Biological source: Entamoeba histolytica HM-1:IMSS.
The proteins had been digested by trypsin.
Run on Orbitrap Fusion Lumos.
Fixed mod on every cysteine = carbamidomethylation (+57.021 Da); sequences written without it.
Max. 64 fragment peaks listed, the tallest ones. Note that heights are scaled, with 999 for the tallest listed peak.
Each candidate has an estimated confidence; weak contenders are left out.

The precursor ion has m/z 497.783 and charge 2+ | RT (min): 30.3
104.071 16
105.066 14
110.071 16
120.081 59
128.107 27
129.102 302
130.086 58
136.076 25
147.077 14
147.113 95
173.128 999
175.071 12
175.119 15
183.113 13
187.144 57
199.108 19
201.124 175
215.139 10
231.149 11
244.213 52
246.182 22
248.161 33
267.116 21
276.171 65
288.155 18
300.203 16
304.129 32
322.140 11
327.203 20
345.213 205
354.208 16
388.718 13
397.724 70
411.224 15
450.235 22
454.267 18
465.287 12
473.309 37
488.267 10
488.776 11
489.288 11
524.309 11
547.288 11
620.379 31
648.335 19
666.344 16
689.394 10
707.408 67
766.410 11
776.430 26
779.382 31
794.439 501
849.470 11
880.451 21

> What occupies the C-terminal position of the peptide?
Lysine, i.e. K.

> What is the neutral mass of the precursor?
Evaluating 2 × (m/z − 1.00728) gives 993.551 Da.

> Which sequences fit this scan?
SISSFKPTK, 0.99

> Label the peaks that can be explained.
imm(F) = 120.08, y1-H2O = 129.10, y1-NH3 = 130.09, internal-SS-CO = 147.08, y1 = 147.11, a2 = 173.13, internal-SS = 175.07, b2-H2O = 183.11, internal-PT = 199.11, b2 = 201.12, y2 = 248.16, internal-FK = 276.17, b3 = 288.16, internal-SSF-H2O = 304.13, internal-SSF = 322.14, y3-H2O = 327.20, y3 = 345.21, y6++ = 354.21, y7-H2O++ = 388.72, y7++ = 397.72, internal-SSFK = 450.24, y8++ = 454.27, y4 = 473.31, p-H2O++ = 488.78, y5 = 620.38, y6-H2O = 689.39, y6 = 707.41, y7-H2O = 776.43, y7 = 794.44

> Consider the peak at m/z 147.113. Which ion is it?
m/z 147.113 is due to y1, that is, the last residue (K), charge 1+.

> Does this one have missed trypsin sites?
Missed sites: 0.

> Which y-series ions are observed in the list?
y1, y2, y3, y4, y5, y6, y7 and y8.